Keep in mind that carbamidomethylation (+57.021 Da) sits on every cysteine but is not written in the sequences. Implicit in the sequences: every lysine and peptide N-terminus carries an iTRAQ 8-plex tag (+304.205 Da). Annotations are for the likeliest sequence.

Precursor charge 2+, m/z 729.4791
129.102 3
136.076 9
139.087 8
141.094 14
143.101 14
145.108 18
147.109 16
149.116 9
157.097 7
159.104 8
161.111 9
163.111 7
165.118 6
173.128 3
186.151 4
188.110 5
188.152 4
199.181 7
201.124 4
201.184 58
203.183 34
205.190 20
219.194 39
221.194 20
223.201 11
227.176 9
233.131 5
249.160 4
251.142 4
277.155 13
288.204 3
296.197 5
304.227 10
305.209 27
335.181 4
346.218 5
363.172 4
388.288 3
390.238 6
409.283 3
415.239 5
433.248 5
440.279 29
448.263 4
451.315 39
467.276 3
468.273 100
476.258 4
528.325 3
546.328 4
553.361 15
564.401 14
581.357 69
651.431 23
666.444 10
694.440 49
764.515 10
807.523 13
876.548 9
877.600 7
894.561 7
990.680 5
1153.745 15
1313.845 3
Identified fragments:
ion	m/z
imm(Y)	136.08
internal-IS-CO	173.13
internal-LL-CO	199.18
internal-IS	201.12
internal-LL	227.18
cleaved tag	305.21
a1	440.28
y1	451.32
b1	468.27
a2	553.36
y2	564.40
b2	581.36
y3	651.43
a3	666.44
b3	694.44
y4	764.52
b4	807.52
b5-H2O	876.55
y5	877.60
b5	894.56
y6	990.68
Peptide call: YLLISLK (99%)
Chemical formula: C56[13C]14H120N14[15N]2O16 | Mass error: -2.9 ppm | Matched intensity: 52% | Bonds covered: 6 of 6 | From protein: Small ribosomal subunit protein uS8c (rps8, A0T0J2) | Organism: Phaeodactylum tricornutum | Neutral mass: 1456.944 Da | Order not fixed by the main ion series: none

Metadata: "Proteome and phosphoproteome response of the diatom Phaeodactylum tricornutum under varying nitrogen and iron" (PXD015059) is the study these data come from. Source species: Phaeodactylum tricornutum. The sample: material: cells. enzyme=trypsin. Instrument of acquisition: LTQ Orbitrap Velos.